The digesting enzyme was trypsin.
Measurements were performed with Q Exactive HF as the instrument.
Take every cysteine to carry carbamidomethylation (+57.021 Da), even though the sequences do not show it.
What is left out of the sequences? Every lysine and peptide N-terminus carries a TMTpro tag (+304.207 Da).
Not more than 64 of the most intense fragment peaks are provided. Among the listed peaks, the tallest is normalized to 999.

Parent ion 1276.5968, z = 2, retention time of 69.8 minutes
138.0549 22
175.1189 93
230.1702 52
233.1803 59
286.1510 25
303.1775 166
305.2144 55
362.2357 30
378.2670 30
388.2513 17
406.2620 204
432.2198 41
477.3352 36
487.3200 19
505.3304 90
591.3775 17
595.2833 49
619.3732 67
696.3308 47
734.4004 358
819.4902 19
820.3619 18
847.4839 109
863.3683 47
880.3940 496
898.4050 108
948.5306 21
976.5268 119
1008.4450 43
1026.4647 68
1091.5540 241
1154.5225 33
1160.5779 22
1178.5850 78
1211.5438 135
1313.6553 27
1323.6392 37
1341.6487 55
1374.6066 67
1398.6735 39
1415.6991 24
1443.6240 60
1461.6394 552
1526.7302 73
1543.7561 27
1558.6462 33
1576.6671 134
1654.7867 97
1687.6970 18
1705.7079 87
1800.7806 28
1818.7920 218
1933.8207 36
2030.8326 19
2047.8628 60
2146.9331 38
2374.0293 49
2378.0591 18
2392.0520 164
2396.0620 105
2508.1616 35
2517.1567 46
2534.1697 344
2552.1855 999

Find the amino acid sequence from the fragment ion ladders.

Precursor at m/z 1276.5968 and 2+, hence neutral mass 2551.179 Da.

The y series is read from the C-terminus and starts from water plus a proton (19.018):
y1 175.1189: +156.1011 = R
y2 303.1775: +128.0586 = Q
y3 432.2198: +129.0423 = E
y4 595.2833: +163.0635 = Y
y5 696.3308: +101.0475 = T
y? 898.4050: +202.0742 = maybe A + M, or D + S; order not shown
y? 1026.4647: +128.0597 = Q
y? 1154.5225: +128.0578 = Q
y? 1211.5438: +57.0213 = G
y? 1374.6066: +163.0628 = Y
y? 1461.6394: +87.0328 = S
y? 1576.6671: +115.0277 = D
y? 1705.7079: +129.0408 = E
y? 1818.7920: +113.0841 = L/I
y? 1933.8207: +115.0287 = D
y? 2047.8628: +114.0421 = N
y? 2146.9331: +99.0703 = V
From the final y ion to the full peptide (MH+): 405.25 = T with the terminal +304.21

Here is the b series, read from the N-terminus and starting from a proton (1.007):
b1 406.2620: +405.2547 = T with the terminal +304.21
b2 505.3304: +99.0684 = V
b3 619.3732: +114.0428 = N
b4 734.4004: +115.0272 = D
b5 847.4839: +113.0835 = L/I
b6 976.5268: +129.0429 = E
b7 1091.5540: +115.0272 = D
b8 1178.5850: +87.0310 = S
b9 1341.6487: +163.0637 = Y
b10 1398.6735: +57.0248 = G
b11 1526.7302: +128.0567 = Q
b12 1654.7867: +128.0565 = Q
b? 2378.0591: +723.2724 = a stretch of undetermined residues
Gap between the last b ion and the whole peptide (MH+, less water): 156.12 = R

The steps fix TVNDLEDSYGQQ[gap 202.0742]TYEQR, where a mass stands for residues that they leave open. Any L could be I.

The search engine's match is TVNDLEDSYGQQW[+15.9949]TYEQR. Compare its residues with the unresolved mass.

Gap 202.0742 -> W[+15.9949] (202.074)
The peptide's calculated mass is 2551.179 Da.

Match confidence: 0.90
Peak assignments: y1 (175.12), y2-NH3 (286.15), y2 (303.18), cleaved tag (305.21), a1 (378.27), b1 (406.26), y3 (432.22), a2 (477.34), b2-H2O (487.32), b2 (505.33), a3 (591.38), y4 (595.28), b3 (619.37), y5 (696.33), b4 (734.40), a5 (819.49), b5 (847.48), y6-H2O (880.39), y6 (898.41), a6 (948.53), b6 (976.53), y7-H2O (1008.45), y7 (1026.46), b7 (1091.55), y8 (1154.52), b8-H2O (1160.58), b8 (1178.59), y9 (1211.54), a9 (1313.66), b9-H2O (1323.64), b9 (1341.65), y10 (1374.61), b10 (1398.67), y11-H2O (1443.62), y11 (1461.64), b11 (1526.73), y12-H2O (1558.65), y12 (1576.67), b12 (1654.79), y13-H2O (1687.70), y13 (1705.71), y14-H2O (1800.78), y14 (1818.79), y15 (1933.82), y16-NH3 (2030.83), y16 (2047.86), y17 (2146.93), b17 (2378.06), precursor (2552.19)